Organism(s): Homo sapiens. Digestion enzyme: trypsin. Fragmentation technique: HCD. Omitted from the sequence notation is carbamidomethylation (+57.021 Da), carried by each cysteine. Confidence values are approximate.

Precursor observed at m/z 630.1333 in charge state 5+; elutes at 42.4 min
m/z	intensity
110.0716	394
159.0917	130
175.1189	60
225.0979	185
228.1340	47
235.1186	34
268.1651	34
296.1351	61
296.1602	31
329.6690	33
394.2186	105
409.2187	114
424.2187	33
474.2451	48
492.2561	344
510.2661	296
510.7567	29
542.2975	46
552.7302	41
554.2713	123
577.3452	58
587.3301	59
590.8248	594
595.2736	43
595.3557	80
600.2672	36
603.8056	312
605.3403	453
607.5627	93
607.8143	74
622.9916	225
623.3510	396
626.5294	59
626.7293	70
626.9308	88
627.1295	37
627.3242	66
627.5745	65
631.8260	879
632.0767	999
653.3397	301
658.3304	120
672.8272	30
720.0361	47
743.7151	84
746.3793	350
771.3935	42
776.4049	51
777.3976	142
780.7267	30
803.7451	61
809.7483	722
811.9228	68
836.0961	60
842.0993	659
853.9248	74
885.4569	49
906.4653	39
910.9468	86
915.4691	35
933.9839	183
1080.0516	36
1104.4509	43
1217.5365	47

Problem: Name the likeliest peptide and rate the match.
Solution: HSALTIPPTAGPHPFASFHPGLNPLERER
Confidence in the match: 0.99

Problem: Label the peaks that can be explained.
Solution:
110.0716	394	immonium H
159.0917	130	?
175.1189	60	y1
225.0979	185	b2
228.1340	47	LN internal
235.1186	34	PH internal
268.1651	34	PGL internal
296.1351	61	b3
296.1602	31	PPT internal
329.6690	33	?
394.2186	105	y10+++
409.2187	114	b4
424.2187	33	PPTAG internal
474.2451	48	?
492.2561	344	b5-H2O
510.2661	296	b5
510.7567	29	?
542.2975	46	y9++
552.7302	41	?
554.2713	123	?
577.3452	58	?
587.3301	59	?
590.8248	594	y10++
595.2736	43	?
595.3557	80	a6
600.2672	36	?
603.8056	312	?
605.3403	453	b6-H2O
607.5627	93	?
607.8143	74	?
622.9916	225	y16+++
623.3510	396	b6
626.5294	59	prec-H2O^5
626.7293	70	prec-NH3^5
626.9308	88	prec-NH3^5 isotope
627.1295	37	prec-NH3^5 2nd isotope
627.3242	66	prec-NH3^5 3rd isotope
627.5745	65	?
631.8260	879	?
632.0767	999	?
653.3397	301	?
658.3304	120	?
672.8272	30	?
720.0361	47	y19+++
743.7151	84	y20+++
746.3793	350	?
771.3935	42	?
776.4049	51	y13++
777.3976	142	y21+++
780.7267	30	?
803.7451	61	?
809.7483	722	y22+++
811.9228	68	y14++
836.0961	60	?
842.0993	659	y23+++
853.9248	74	?
885.4569	49	y15++
906.4653	39	b18-H2O++
910.9468	86	?
915.4691	35	b18++
933.9839	183	y16++
1080.0516	36	?
1104.4509	43	?
1217.5365	47	?

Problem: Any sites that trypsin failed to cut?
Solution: Cleavage did not occur after R27; the total is 1.

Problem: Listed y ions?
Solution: y1, y9, y10, y13, y14, y15, y16, y19, y20, y21, y22 and y23.

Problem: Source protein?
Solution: Arginine-glutamic acid dipeptide repeats protein (RERE, Q9P2R6), residues 1350 to 1378.